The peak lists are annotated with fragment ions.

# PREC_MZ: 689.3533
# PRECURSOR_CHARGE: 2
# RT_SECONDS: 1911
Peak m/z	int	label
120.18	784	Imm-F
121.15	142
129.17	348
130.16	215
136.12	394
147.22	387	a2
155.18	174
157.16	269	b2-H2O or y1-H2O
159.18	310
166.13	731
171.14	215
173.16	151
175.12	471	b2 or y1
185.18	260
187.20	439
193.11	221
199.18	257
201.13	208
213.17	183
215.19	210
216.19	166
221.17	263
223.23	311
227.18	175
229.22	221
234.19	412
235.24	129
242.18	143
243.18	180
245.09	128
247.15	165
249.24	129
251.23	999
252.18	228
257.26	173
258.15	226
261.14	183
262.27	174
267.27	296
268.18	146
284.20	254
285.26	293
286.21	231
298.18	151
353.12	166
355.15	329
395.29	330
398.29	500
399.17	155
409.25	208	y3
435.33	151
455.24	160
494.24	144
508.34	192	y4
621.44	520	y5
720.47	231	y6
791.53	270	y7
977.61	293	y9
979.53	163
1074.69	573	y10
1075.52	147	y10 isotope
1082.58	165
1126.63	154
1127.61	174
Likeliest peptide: SSEPGEAVIVSFR (0.99)
Theoretical neutral mass: 1376.6936 Da
Share of listed intensity explained: 25%
Cleavages seen: 7 of 12
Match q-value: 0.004
Neutral mass: 1376.692 Da
Specificity: one end was not made by the enzyme
Residues the ladder does not order: S1-E3, G5-E6, S11-R13

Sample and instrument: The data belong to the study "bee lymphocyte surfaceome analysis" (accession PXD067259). The origin of the sample is Apis mellifera. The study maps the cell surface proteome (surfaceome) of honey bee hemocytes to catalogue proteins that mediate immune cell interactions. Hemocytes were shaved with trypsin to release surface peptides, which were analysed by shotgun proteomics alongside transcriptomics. The sample: material: hemocytes; extract: cell-surface tryptic shaving peptides. The protein sample was treated with trypsin for digestion. For these measurements the instrument was Orbitrap Exploris 240 and fragmentation was done by HCD. Fragment tolerance: 0.5 m/z.